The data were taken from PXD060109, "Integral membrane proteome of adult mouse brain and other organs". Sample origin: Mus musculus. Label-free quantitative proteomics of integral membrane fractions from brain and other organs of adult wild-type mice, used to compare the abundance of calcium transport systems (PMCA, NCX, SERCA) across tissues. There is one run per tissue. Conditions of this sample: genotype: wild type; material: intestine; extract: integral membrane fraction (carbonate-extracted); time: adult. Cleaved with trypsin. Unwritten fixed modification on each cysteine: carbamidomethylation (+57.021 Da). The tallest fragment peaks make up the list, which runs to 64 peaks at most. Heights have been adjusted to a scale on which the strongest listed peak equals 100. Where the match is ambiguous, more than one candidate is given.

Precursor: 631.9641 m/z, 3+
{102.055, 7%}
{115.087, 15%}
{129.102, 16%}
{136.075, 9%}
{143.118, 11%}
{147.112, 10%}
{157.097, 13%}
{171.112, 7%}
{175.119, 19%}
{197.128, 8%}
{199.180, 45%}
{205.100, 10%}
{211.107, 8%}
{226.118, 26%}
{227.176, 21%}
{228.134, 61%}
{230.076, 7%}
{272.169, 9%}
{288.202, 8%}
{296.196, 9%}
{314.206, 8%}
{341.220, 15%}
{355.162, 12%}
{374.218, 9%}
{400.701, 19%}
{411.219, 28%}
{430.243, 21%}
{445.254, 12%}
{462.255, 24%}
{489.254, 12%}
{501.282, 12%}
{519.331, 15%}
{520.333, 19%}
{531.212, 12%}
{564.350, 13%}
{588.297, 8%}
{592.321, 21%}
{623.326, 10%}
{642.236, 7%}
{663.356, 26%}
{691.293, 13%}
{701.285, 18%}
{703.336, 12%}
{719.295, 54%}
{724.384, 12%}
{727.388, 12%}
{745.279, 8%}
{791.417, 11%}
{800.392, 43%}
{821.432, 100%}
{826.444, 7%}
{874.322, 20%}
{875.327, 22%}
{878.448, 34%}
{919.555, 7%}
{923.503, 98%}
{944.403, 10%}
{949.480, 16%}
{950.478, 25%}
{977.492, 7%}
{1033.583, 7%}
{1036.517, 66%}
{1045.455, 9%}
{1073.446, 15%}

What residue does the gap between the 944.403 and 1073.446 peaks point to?
The peaks are 129.043 apart, matching glutamate (E) with residue mass 129.043.

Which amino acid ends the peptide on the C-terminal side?
R, arginine.

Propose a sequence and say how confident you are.
- GSRDDTSPQEPCYLLR (confidence 0.99)

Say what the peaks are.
{"y(6)": 821.432, "b(7)": 719.295, "y(6)^2": 411.219, "y(7)": 950.478, "y(1)": 175.119, "b(7)-H2O": 701.285, "b(10)": 1073.446, "y(4)": 564.350, "internal PQE": 355.162, "y(5)": 724.384, "b(5)": 531.212, "b(9)": 944.403, "a(10)": 1045.455, "immonium Y": 136.075, "y(2)": 288.202, "y(9)^2": 588.297, "immonium E": 102.055}
Probably mixed in: LLSASQAFAAQR [z=2] - b(2) 227.176, b(3) 314.206, y(4) 445.254, y(5) 592.321, y(6) 663.356, y(7) 791.417, y(8) 878.448, y(9) 949.480, y(10) 1036.517